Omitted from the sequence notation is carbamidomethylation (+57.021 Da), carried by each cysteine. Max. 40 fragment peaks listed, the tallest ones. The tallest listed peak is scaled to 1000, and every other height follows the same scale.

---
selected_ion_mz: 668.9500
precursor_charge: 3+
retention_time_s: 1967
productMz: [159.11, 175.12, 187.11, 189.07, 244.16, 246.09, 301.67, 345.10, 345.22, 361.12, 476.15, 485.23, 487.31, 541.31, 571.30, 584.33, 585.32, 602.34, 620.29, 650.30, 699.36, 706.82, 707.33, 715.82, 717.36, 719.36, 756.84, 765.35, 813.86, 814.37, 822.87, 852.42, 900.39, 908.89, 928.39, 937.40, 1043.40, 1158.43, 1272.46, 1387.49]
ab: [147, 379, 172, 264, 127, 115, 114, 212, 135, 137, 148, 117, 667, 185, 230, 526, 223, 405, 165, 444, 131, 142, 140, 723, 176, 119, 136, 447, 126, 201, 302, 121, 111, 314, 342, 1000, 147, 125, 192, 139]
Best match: MGGDDVMACVHDDN[Deamidated]GRVR
Confidence: 99%
Close rivals: none found
Bond coverage: 12 of 17 | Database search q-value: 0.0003 | Neutral mass: 2003.828 Da | Residues whose order the peaks leave open: A8-V10, H11-D12, G15-V17
Peak labels: y17 2+ at 937.40; y12 2+ at 715.82; y4 at 487.31; y13 2+ at 765.35; y11 2+ at 650.30; y5 at 602.34; y1 at 175.12; y16 2+ at 908.89; y14 2+ at 822.87; b2 at 189.07; internal-GGDD at 345.10; y14-H2O 2+ isotope at 814.37; y6 at 717.36; b5 at 476.15; y12-H2O 2+ at 706.82; b4 at 361.12; y13-NH3 2+ at 756.84; y6-H2O at 699.36; y4 2+ at 244.16; y14-H2O 2+ at 813.86; y8 2+ at 485.23; b3 at 246.09; y5 2+ at 301.67

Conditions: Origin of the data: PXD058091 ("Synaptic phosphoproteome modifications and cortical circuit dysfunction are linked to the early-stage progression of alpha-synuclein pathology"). Taxonomy: Mus musculus. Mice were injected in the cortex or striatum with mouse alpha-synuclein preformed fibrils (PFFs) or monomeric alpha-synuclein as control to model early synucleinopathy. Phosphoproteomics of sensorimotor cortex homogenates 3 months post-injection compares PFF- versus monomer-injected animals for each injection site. The sample: strain: C57; material: sensorimotor cortex homogenate; treatment: alpha-synuclein preformed fibrils; time: 3 months post-injection; extract: phosphopeptide enrichment (PolyMAC). Digest: trypsin. Acquisition details: instrument Orbitrap Fusion Lumos, fragmentation HCD.